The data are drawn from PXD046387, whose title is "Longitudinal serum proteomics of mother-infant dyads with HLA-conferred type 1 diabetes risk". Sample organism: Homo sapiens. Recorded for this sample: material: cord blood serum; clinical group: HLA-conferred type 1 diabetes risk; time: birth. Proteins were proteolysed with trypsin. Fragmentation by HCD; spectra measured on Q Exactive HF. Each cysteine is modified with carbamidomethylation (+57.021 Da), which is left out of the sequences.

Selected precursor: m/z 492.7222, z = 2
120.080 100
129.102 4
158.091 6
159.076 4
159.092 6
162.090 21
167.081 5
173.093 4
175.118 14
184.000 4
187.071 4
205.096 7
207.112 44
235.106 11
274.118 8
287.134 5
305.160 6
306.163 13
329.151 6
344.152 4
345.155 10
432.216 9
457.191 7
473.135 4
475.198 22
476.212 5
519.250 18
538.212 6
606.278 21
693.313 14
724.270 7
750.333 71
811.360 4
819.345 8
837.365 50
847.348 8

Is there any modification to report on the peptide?
No reportable modification.

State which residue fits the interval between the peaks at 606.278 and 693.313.
The gap comes to 87.035. The residue that fits is serine (S), residue mass 87.032.

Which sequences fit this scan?
FSGSSSGAER
Confidence in the match: 0.99

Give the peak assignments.
120.080 is immonium F, 158.091 is y1-NH3, 175.118 is y1, 207.112 is a2, 235.106 is b2, 274.118 is b3-H2O, 287.134 is y2-NH3, 432.216 is y4, 519.250 is y5, 606.278 is y6, 693.313 is y7, 750.333 is y8, 819.345 is y9-H2O, 837.365 is y9

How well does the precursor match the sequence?
Compared with the calculated m/z (492.7227), the error amounts to -1.0 ppm.

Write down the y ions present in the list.
y1, y4, y5, y6, y7, y8 and y9.

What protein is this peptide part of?
Immunoglobulin lambda variable 4-69 (IGLV4-69, A0A075B6H9), residues 86 to 95.